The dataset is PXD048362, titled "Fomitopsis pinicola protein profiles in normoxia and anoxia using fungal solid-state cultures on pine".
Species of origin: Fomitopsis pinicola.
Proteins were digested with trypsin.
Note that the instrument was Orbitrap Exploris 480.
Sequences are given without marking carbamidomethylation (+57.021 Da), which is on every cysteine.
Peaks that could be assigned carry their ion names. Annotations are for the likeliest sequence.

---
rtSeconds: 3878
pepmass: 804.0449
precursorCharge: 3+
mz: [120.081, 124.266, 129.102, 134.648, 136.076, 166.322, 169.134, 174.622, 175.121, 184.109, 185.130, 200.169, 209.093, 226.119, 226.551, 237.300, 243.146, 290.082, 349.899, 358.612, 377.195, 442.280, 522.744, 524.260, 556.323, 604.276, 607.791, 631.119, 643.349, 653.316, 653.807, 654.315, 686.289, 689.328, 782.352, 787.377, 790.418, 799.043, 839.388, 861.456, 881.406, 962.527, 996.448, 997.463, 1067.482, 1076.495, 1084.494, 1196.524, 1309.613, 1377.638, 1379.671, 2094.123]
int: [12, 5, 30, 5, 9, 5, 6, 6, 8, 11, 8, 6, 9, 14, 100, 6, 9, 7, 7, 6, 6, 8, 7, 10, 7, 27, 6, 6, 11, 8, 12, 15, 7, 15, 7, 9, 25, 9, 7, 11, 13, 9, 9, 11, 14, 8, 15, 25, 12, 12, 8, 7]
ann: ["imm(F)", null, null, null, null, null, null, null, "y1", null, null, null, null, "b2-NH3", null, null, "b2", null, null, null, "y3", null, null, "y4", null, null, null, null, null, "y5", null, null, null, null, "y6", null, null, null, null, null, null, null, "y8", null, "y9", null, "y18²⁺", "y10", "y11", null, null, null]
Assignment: NKTEEQENKLEADVEEFAMR
Est. probability: 0.99
Modifications: none; Mass error: +0.4 ppm; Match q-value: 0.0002; Residues whose order the peaks leave open: N1-K2, T3-K9, D13-V14, A18-M19